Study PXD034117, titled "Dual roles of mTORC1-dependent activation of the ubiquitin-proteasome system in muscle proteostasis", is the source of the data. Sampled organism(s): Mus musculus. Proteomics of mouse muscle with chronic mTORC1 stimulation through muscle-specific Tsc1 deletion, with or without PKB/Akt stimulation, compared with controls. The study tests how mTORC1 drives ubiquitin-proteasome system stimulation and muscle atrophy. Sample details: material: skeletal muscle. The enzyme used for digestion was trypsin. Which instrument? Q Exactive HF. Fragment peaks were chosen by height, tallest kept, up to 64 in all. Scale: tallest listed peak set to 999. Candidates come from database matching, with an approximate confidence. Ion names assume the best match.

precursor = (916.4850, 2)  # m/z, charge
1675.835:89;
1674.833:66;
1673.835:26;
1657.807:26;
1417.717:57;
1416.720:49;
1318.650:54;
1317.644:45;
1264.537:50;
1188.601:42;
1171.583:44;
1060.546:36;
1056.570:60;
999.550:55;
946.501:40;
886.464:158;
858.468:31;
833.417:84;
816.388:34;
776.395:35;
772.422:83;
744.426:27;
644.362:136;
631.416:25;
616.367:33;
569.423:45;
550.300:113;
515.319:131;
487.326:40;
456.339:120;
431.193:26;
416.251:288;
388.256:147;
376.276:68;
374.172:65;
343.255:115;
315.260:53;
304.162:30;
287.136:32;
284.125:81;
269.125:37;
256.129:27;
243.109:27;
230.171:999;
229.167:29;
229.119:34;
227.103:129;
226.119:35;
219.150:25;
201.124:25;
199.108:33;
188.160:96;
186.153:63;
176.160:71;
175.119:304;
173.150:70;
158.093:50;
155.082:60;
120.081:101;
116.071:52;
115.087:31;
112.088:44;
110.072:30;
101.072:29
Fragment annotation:
m/z 175.119: y1
m/z 304.162: y2
m/z 550.300: y4
m/z 776.395: y6
m/z 833.417: y7
m/z 946.501: y8
m/z 1060.546: y9
m/z 1188.601: y10
m/z 1317.644: y11
m/z 1416.720: y12
m/z 416.251: b1
m/z 515.319: b2
m/z 644.362: b3
m/z 772.422: b4
m/z 886.464: b5
m/z 999.550: b6
m/z 1056.570: b7
m/z 158.093: y1-NH3
m/z 287.136: y2-NH3
m/z 816.388: y7-NH3
m/z 1171.583: y10-NH3
m/z 388.256: a1
m/z 487.326: a2
m/z 616.367: a3
m/z 744.426: a4
m/z 858.468: a5
m/z 155.082: int GP
m/z 199.108: int PE-CO
m/z 201.124: int VE-CO
m/z 227.103: int PE
m/z 229.119: int VE
m/z 243.109: int QN
m/z 284.125: int GPE
m/z 374.172: int PEF
m/z 431.193: int GPEF
m/z 101.072: immonium Q
m/z 112.088: immonium R-NH3
m/z 120.081: immonium F
m/z 230.171: tag ion
m/z 1318.650: y11 13C
m/z 1417.717: y12 13C
Best candidate: [TMT6plex]-WVEQNLGPEFVER
Match probability: 99%
Molecular formula: C81[13C]4H127N20[15N]O24
Calculated mass: 1830.9467 Da
Mass error: +4.8 ppm
Protein: 5'(3')-deoxyribonucleotidase, cytosolic type (Nt5c, Q9JM14)
Position in protein: 117-129
Organism: Mus musculus